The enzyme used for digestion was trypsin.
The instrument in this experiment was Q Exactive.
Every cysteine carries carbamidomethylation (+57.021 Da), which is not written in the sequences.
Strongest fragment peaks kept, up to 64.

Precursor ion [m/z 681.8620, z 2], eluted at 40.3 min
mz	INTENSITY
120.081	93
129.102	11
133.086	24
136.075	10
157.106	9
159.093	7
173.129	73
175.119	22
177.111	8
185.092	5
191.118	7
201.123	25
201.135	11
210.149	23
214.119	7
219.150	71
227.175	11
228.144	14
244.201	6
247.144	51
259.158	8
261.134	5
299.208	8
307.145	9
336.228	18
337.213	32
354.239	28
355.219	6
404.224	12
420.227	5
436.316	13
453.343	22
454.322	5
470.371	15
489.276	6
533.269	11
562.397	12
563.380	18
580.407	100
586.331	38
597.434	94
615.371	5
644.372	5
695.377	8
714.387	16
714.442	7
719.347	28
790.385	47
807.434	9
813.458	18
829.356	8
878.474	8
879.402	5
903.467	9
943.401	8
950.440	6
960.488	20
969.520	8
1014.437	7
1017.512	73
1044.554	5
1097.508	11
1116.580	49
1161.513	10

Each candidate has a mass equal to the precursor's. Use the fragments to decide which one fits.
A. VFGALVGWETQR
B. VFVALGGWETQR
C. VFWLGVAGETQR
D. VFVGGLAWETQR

Candidate D.

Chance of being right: 99%
Fragment assignments: F immonium (120.081) | y9 (1017.512) | a2 (219.150) | b2 (247.144) | y10 (1116.580) | y6 (790.385) | y5 (719.347) | y1 (175.119) | y8 (960.488) | y3 (404.224) | y4 (533.269) | y7 (903.467) | VGG internal (214.119) | W immonium (159.093) | b7 (644.372)